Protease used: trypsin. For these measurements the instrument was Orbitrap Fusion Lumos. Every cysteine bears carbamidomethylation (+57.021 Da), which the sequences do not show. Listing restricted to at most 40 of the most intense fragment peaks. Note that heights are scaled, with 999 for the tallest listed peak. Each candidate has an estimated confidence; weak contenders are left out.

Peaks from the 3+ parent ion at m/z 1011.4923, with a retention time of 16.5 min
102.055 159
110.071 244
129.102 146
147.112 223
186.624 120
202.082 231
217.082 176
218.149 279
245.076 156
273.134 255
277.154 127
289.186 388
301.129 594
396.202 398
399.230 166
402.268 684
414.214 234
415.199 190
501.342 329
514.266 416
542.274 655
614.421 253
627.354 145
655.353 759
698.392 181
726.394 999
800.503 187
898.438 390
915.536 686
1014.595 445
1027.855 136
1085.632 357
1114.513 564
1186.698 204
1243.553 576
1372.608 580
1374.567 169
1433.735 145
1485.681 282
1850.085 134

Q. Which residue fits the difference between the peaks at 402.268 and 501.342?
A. Subtraction gives 99.074, which matches the residue mass of valine (V) (99.068).

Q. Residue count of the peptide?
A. Peptide length = 27 residues.

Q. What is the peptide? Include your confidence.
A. HYLQLAGDTDEELNSCTAVDWLVLAAK (confidence 99%)

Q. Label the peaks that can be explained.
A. 102.055: immonium E; 110.071: immonium H; 129.102: y1-H2O; 147.112: y1; 202.082: int NS; 217.082: int DT; 218.149: y2; 245.076: int DE; 273.134: a2; 277.154: int YL; 289.186: y3; 301.129: b2; 396.202: b3-H2O; 402.268: y4; 414.214: b3; 415.199: int DWL; 501.342: y5; 514.266: int VDWL; 542.274: b4; 614.421: y6; 655.353: b5; 698.392: a6; 726.394: b6; 800.503: y7; 898.438: b8; 915.536: y8; 1014.595: y9; 1085.632: y10; 1114.513: b10; 1186.698: y11; 1243.553: b11; 1372.608: b12; 1433.735: y13; 1485.681: b13

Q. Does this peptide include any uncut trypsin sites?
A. Missed cleavages: none.

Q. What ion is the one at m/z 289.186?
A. m/z 289.186 corresponds to y3, i.e. the last 3 residues (AAK), charge 1+.